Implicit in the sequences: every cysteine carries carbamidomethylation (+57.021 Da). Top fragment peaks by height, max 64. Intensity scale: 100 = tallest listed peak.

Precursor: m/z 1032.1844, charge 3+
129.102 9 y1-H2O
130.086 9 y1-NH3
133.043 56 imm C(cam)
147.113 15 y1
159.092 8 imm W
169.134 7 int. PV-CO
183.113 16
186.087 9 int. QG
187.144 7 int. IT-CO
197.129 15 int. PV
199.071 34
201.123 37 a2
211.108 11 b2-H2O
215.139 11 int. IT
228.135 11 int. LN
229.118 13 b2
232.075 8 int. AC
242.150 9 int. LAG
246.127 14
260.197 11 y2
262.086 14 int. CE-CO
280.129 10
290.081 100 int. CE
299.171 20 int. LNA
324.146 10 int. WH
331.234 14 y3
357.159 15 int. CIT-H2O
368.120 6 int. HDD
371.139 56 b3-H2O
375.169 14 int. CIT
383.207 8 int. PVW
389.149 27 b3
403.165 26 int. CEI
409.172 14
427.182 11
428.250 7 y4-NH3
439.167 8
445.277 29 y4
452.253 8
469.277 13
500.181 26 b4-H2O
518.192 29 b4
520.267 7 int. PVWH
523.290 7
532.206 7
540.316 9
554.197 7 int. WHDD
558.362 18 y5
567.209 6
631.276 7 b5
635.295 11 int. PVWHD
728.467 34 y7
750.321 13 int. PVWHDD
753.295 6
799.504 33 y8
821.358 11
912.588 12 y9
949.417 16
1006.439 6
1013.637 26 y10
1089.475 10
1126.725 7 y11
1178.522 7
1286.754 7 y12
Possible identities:
- EVCEIPVWHDDAQGTACITLAGLLNAIK: confident
Formula: C135H216N36O43S2
Calculated monoisotopic mass: 3093.5263 Da
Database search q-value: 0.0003
Protein: Malate dehydrogenase (TDE_2446, Q73JN6)
Position in protein: 187-214
Organism: Treponema denticola
Neutral mass: 3093.531 Da

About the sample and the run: This sample is of Treponema denticola ATCC 35405 origin. Experimental condition: strain: ATCC 35405. Peptides were generated by digestion with trypsin. Acquisition details: instrument Q Exactive, fragmentation HCD.